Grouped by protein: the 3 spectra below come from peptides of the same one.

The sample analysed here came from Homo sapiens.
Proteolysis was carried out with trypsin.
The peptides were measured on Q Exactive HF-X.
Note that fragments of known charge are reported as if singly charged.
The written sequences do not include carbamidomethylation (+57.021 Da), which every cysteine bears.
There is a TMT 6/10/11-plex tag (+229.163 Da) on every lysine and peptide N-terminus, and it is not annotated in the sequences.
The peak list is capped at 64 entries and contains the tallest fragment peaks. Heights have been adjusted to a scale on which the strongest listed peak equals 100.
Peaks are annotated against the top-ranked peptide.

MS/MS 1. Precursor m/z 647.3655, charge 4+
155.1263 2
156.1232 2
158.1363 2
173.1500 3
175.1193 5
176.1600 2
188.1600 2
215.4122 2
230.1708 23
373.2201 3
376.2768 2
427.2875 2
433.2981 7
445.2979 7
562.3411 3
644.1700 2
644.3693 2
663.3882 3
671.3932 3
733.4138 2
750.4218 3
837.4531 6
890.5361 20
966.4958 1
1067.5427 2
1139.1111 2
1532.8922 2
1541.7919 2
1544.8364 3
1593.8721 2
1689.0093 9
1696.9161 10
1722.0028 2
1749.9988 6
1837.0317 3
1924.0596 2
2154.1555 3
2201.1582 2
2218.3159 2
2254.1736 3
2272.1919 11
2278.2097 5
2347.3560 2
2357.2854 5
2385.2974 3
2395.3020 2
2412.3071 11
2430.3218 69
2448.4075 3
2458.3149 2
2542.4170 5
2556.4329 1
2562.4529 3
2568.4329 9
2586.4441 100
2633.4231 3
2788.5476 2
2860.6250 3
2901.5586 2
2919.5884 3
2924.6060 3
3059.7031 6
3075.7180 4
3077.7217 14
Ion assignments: 376.2768 (y1 +K), 433.2981 (y2 +G), 562.3411 (y3 +E), 663.3882 (y4 +T), 750.4218 (y5 +S), 837.4531 (y6 +S), 966.4958 (y7 +E), 1067.5427 (y8 +T), 1696.9161 (y12), 890.5361 (b4), 1749.9988 (b10), 1837.0317 (b11 +S), 1924.0596 (b12 +S), 2154.1555 (b14 +TE), 1722.0028 (a10), 2586.4441 (p), 230.1708 (intact tag)
Likeliest peptide: SKTDGSQKTESSTEGK
P(correct): 0.99

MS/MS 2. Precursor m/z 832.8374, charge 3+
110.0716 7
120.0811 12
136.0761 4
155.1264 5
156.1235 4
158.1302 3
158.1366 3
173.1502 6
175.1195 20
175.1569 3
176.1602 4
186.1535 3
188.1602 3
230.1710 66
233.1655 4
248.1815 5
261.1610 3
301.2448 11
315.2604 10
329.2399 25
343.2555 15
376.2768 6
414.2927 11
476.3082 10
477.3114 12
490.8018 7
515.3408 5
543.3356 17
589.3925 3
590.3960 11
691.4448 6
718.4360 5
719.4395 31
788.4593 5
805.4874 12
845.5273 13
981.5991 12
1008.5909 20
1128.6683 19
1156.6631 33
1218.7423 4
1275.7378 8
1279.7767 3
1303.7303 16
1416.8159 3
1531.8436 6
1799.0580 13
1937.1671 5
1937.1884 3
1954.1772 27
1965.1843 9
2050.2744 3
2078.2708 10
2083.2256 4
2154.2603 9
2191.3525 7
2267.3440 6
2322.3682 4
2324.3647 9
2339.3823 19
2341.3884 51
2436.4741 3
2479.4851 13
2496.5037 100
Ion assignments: 175.1195 (y1 +R), 1279.7767 (y8), 1954.1772 (y12), 2083.2256 (y13 +E), 2154.2603 (y14 +A), 343.2555 (b1 +L), 414.2927 (b2 +A), 543.3356 (b3 +E), 1965.1843 (b11), 2078.2708 (b12 +I), 2191.3525 (b13 +L), 1937.1671 (y12-NH3), 315.2604 (a1), 515.3408 (a3), 1937.1884 (a11), 2050.2744 (a12), 2496.5037 (p), 136.0761 (Imm-Y), 230.1710 (intact tag)
Likeliest peptide: LAEPYGKIKNYILMR
P(correct): 0.99

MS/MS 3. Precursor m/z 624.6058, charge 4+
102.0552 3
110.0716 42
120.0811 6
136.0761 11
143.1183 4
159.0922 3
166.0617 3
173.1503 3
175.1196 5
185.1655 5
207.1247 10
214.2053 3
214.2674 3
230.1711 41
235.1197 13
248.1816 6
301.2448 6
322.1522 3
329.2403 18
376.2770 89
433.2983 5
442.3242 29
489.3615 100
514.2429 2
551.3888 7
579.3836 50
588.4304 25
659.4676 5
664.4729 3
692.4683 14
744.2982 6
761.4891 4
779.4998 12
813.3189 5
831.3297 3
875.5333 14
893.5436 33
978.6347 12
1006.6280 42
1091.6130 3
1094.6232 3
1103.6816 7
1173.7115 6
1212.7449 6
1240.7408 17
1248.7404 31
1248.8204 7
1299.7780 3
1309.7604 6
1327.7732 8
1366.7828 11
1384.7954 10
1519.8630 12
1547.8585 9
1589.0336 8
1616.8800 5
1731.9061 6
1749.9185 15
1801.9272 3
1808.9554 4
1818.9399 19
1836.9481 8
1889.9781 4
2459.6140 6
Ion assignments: 376.2770 (y1 +K), 489.3615 (y2 +L), 588.4304 (y3 +V), 659.4676 (y4 +A), 329.2403 (b1 +V), 442.3242 (b2 +I), 579.3836 (b3 +H), 692.4683 (b4 +L), 779.4998 (b5 +S), 893.5436 (b6 +N), 1006.6280 (b7 +L), 1103.6816 (b8 +P), 1240.7408 (b9 +H), 1327.7732 (b10 +S), 1384.7954 (b11 +G), 1547.8585 (b12 +Y), 1749.9185 (b14 +SD), 1836.9481 (b15 +S), 761.4891 (b5-H2O), 875.5333 (b6-H2O), 1309.7604 (b10-H2O), 1366.7828 (b11-H2O), 1616.8800 (b13-H2O), 1731.9061 (b14-H2O), 1818.9399 (b15-H2O), 1889.9781 (b16-H2O), 301.2448 (a1), 551.3888 (a3), 664.4729 (a4), 978.6347 (a7), 1212.7449 (a9), 1299.7780 (a10), 1519.8630 (a12), 1808.9554 (a15), 207.1247 (int(PH-CO)), 235.1197 (int(PH)), 322.1522 (int(PHS)), 110.0716 (Imm-H), 136.0761 (Imm-Y), 230.1711 (intact tag)
Likeliest peptide: VIHLSNLPHSGYSDSAVLK
P(correct): 0.99

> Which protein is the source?
Matrin-3 (MATR3, P43243).

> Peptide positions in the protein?
VIHLSNLPHSGYSDSAVLK (497-515), LAEPYGKIKNYILMR (516-530), SKTDGSQKTESSTEGK (610-625).

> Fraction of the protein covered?
They cover 50 of 847 residues (6%).